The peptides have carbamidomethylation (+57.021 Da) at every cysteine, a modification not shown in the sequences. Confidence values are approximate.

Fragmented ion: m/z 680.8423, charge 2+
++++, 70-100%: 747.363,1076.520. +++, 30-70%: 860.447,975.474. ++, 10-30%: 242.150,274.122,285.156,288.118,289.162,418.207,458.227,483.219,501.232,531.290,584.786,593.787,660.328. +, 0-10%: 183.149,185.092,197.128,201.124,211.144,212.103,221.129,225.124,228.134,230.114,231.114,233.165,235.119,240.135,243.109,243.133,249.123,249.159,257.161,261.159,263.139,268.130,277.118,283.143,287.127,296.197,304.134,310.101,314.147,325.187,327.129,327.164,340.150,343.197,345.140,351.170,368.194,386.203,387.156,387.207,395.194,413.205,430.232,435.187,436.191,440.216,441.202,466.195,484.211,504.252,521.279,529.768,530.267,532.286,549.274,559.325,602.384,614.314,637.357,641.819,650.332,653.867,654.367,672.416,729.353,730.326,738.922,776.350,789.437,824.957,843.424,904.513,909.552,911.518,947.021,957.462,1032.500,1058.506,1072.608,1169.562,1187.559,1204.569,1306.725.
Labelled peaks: 201.124 -> internal-IS; 212.103 -> internal-QT-H2O; 225.124 -> internal-EL-H2O; 230.114 -> internal-QT; 243.133 -> internal-EL; 257.161 -> a2+; 268.130 -> b2-NH3+; 285.156 -> b2+; 289.162 -> y2+; 327.129 -> internal-QTD-H2O; 345.140 -> internal-QTD; 368.194 -> b3-H2O+; 386.203 -> b3+; 418.207 -> y3+; 458.227 -> internal-QTDI; 483.219 -> b4-H2O+; 501.232 -> b4+; 531.290 -> y4+; 593.787 -> y10-H2O++; 614.314 -> b5+; 660.328 -> y5+; 729.353 -> y6-H2O+; 747.363 -> y6+; 843.424 -> y7-NH3+; 860.447 -> y7+; 957.462 -> y8-H2O+; 975.474 -> y8+; 1058.506 -> y9-H2O+; 1076.520 -> y9+; 1187.559 -> y10-NH3+; 1204.569 -> y10+
Peptide: [Carbamyl]-LQTDISELENR (very high, 99%)
Modifications: carbamylation on the N-terminus; Formula: C55H93N17O23; Monoisotopic mass: 1359.6630 Da; Protein match: Leucine zipper transcription factor-like protein 1 (LZTFL1, Q9NQ48); Species: Homo sapiens; Precursor neutral mass: 1359.670 Da; Order taken from the database: N10-R11

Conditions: The biological material was derived from Homo sapiens. Sample conditions: run type: fraction series; material: cell lysate tryptic digest; method: 2D SCX-RP UHPLC-MS/MS, long gradients; fraction: SCX flow-through. Digest: trypsin. Fragmented using HCD.